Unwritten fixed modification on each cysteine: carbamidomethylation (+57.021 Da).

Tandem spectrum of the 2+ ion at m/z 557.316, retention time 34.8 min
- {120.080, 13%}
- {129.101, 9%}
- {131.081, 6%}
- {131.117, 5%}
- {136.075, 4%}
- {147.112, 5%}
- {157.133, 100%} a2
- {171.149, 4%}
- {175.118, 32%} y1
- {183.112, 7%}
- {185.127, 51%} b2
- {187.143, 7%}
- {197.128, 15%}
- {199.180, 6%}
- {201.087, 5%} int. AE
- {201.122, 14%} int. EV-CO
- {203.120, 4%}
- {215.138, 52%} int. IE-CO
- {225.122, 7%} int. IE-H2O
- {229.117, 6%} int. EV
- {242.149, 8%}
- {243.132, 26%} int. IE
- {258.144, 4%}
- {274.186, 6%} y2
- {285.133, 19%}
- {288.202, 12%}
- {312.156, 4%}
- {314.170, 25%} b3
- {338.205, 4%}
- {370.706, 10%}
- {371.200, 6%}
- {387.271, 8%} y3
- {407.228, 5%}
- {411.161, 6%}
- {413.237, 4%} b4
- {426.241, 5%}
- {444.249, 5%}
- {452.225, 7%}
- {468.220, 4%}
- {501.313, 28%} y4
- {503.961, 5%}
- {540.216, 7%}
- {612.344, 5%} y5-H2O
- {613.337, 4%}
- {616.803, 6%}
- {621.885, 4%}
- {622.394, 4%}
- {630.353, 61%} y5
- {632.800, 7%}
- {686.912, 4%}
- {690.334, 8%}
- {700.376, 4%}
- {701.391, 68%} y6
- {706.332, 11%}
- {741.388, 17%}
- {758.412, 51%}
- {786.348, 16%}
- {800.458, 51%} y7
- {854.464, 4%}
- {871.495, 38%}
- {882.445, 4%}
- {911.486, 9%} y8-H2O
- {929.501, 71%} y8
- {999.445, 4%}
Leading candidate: AIEVAENIVR
Est. probability: 0.99
PTMs: none
Backbone bonds with an ion: 8 of 9
Protein match: Ran GTPase-activating protein 2 (ran-2, P34342)

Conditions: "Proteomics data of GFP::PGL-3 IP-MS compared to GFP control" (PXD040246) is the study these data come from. organism=Caenorhabditis elegans. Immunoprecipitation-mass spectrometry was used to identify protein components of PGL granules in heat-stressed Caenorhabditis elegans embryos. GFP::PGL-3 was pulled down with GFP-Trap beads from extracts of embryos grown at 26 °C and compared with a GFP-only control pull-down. Recorded for this sample: material: embryos; treatment: heat stress (26 °C); extract: GFP-Trap immunoprecipitation. The peptides come from proteins digested with trypsin. Spectra were acquired by HCD fragmentation; the instrument was Orbitrap Exploris 480.